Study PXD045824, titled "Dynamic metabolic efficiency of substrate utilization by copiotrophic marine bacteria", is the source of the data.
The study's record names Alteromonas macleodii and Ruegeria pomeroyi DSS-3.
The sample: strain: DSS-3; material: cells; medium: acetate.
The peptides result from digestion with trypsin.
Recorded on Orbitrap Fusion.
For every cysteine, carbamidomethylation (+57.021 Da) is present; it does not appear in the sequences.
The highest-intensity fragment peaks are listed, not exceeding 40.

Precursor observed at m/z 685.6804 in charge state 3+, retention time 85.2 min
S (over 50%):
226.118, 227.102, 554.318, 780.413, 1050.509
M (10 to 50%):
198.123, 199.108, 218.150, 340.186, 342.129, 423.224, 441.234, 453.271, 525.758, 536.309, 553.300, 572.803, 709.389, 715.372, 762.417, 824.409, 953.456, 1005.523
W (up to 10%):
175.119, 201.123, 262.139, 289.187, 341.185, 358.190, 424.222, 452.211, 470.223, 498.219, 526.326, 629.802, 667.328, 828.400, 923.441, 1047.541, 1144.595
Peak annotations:
198.123	internal-PQ-CO
199.108	internal-TP
201.123	y2-NH3
218.150	y2
226.118	internal-PQ
227.102	internal-PE
289.187	y3
340.186	b3
342.129	internal-PED
441.234	internal-PELT
452.211	internal-PEPQ
453.271	b4
498.219	internal-PEDGV
525.758	y10²⁺
526.326	a5
536.309	b5-H2O
553.300	y5
554.318	b5
629.802	y12-NH3²⁺
667.328	internal-PELTPE
709.389	y7
780.413	b7
824.409	y8
953.456	y9
1005.523	b9
1050.509	y10
Best hit: LPELTPEPQPEDGVTYAAK [confident]
Mods: none; Calculated monoisotopic mass: 2054.0208 Da; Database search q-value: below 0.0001; Species: Ruegeria pomeroyi; Order taken from the database: L1-E3, P6-E7, P8-Q9, G13-V14, T15-Y16, A18-K19